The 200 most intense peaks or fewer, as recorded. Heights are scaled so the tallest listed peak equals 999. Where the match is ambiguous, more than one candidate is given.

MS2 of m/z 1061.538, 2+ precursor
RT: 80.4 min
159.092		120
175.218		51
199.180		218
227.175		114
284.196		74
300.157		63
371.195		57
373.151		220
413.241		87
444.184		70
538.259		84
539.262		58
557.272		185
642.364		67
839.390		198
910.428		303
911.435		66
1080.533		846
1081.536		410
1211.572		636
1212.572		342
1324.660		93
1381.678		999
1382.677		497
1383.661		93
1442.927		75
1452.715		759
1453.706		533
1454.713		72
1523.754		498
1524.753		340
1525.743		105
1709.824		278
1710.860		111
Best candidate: LLGEWAAGLMGLATAEEYAR
ID confidence: confident
Bonds covered: 12 of 19; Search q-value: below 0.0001; From protein: DUF1476 domain-containing protein (CCNA_02575, A0A0H3CAW0); Protein positions: 32-51; Protein's organism: Caulobacter vibrioides; Observed mass: 2121.061 Da; Residues whose order the peaks leave open: G11-L12, T14-E16, E17-R20
Explained peaks: imm W (159.092), a2+ (199.180), b2+ (227.175), b3+ (284.196), int. LGE (300.157), int. GEW (373.151), b4+ (413.241), y4+ (538.259), y4+ isotope (539.262), y7+ (839.390), y8+ (910.428), y8+ isotope (911.435), y10+ (1080.533), y10+ isotope (1081.536), y11+ (1211.572), y11+ isotope (1212.572), y12+ (1324.660), y13+ (1381.678), y13+ isotope (1382.677), y14+ (1452.715), y14+ isotope (1453.706), y14+ 2nd isotope (1454.713), y15+ (1523.754), y15+ isotope (1524.753), y16+ (1709.824)

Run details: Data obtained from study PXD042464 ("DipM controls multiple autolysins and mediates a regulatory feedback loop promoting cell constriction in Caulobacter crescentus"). The sample originates from Caulobacter vibrioides. The study maps protein interaction partners of the cell-division regulator DipM and its autolysin targets in Caulobacter crescentus by crosslinking co-immunoprecipitation and mass spectrometry. These runs belong to the SdpA-FLAG bait experiment, in which the FLAG-tagged lytic transglycosylase SdpA is compared with an untagged SdpA control strain. The sample: strain: NA1000 derivative; material: cells; extract: anti-FLAG co-immunoprecipitation after formaldehyde crosslinking. Protein digestion was performed with trypsin. Spectra were recorded on Q Exactive Plus using HCD fragmentation.